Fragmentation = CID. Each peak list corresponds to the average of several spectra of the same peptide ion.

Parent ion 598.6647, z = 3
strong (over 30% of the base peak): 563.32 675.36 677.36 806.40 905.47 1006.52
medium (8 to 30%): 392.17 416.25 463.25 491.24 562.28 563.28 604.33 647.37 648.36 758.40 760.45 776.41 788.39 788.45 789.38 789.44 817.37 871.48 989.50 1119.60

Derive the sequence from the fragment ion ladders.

Precursor at m/z 598.6647 and 3+, hence neutral mass 1792.972 Da.

For the y series, read from the C-terminus and start from water plus a proton (19.018):
y 416.25: +397.23 = an unassigned stretch
y 563.32: +147.07 = F
y 677.36: +114.04 = N
y 806.40: +129.04 = E
y 905.47: +99.07 = V
y 1006.52: +101.05 = T
y 1119.60: +113.08 = L/I
The last y ion falls 674.38 short of MH+, which corresponds to an unassigned stretch

b ladder from the N-terminus, baseline proton = 1.007:
b 392.17: +391.16 = an unassigned stretch
b 491.24: +99.07 = V
b 604.33: +113.09 = L/I
b 675.36: +71.03 = A
b 788.45: +113.09 = L/I

What the steps support is [391.16 Da]VLALTVENF[397.23 Da]; they leave the rest open. I and L are not distinguished.

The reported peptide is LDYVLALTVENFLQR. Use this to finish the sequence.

Gap 391.16 -> LDY (391.174)
Gap 397.23 -> LQR (397.244)
Calculated mass 1792.972 Da; observed 1792.972 Da.

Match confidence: almost certain
Assigned peaks:
- 416.25: y3 +LQR
- 563.32: y4 +F
- 677.36: y5 +N
- 806.40: y6 +E
- 905.47: y7 +V
- 1006.52: y8 +T
- 1119.60: y9 +L
- 392.17: b3 +LDY
- 491.24: b4 +V
- 604.33: b5 +L
- 675.36: b6 +A
- 788.45: b7 +L
- 788.39: y6-H2O
- 789.38: y6-NH3
- 989.50: y8-NH3
- 871.48: b8-H2O
- 463.25: a4
- 647.37: a6
- 760.45: a7